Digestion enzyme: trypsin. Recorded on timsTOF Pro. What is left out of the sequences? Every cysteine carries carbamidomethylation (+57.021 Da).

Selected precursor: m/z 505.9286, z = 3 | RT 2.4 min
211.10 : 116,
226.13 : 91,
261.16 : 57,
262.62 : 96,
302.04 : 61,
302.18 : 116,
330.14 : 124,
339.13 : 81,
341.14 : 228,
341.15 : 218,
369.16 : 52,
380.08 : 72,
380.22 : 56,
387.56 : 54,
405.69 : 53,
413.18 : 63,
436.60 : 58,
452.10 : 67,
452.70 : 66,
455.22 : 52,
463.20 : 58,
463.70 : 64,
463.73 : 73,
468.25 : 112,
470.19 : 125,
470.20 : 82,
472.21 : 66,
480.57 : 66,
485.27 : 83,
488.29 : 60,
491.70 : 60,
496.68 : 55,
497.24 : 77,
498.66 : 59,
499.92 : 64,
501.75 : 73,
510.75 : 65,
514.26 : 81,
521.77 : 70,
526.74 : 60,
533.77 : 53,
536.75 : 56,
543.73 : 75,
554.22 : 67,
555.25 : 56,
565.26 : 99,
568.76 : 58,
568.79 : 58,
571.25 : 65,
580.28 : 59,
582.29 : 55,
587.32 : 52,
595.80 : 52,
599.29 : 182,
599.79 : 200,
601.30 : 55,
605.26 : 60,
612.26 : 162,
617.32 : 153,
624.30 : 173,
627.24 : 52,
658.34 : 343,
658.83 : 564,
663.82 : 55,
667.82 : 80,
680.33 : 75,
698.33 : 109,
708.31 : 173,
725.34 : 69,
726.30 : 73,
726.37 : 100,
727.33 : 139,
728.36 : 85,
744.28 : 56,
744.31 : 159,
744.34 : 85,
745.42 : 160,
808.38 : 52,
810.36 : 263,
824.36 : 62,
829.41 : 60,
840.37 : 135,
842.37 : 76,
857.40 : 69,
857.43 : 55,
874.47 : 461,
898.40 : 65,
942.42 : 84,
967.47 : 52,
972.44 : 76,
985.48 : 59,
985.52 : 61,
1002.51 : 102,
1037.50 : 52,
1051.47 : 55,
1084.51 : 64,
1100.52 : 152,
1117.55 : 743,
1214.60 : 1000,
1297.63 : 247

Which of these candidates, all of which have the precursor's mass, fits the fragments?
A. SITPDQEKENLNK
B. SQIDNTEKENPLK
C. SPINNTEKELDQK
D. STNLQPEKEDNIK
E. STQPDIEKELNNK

Candidate A. Counting the matched b and y ions gives 11 for A, 1 for B, 0 for C, 1 for D and 5 for E.

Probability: 0.99
Assigned peaks:
261.16 y_2
341.15 int. PDQ
470.19 int. PDQE
485.27 int. KENL
488.29 y_4
499.92 prec-H2O³⁺
501.75 y_8²⁺
514.26 b_5
599.29 y_10-NH3²⁺
599.79 y_10-NH3²⁺ isotope
617.32 y_5
624.30 b_6-H2O
658.34 y_11²⁺
727.33 int. PDQEKE
745.42 y_6
857.43 y_7-NH3
874.47 y_7
985.48 y_8-NH3
1002.51 y_8
1100.52 y_9-NH3
1117.55 y_9
1214.60 y_10
1297.63 y_11-H2O